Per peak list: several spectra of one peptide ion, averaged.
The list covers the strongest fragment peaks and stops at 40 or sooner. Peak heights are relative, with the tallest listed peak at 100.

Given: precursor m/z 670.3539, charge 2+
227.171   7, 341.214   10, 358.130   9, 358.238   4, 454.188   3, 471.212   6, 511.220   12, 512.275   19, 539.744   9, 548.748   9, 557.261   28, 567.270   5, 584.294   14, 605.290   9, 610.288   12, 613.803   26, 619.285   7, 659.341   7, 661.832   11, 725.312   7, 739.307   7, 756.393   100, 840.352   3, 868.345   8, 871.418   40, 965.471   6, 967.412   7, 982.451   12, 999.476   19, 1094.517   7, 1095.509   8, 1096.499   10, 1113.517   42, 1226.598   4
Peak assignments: 512.275 is y4, 659.341 is y5, 756.393 is y6, 871.418 is y7, 999.476 is y8, 1113.517 is y9, 557.261 is y9^2+, 1226.598 is y10, 613.803 is y10^2+, 227.171 is b2, 341.214 is b3, 584.294 is b5, 965.471 is b8, 1094.517 is b9, 982.451 is y8-17, 1095.509 is y9-18, 1096.499 is y9-17, 548.748 is y9-17^2+, 605.290 is y10-17^2+, 567.270 is b5-17, 661.832 is precursor-17^2+, 358.130 is int(NQD), 471.212 is int(LNQD), 511.220 is int(PFHE), 610.288 is int(PFHEV)
Call: LLNQDPFHEVK - firm, 99%
Molecular formula: C61H94N16O18; Calculated monoisotopic mass: 1338.6932 Da; Share of listed intensity explained: 89%; Bond coverage: 9 of 10

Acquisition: Sample from Zea mays. The technique used to fragment the peptides was CID.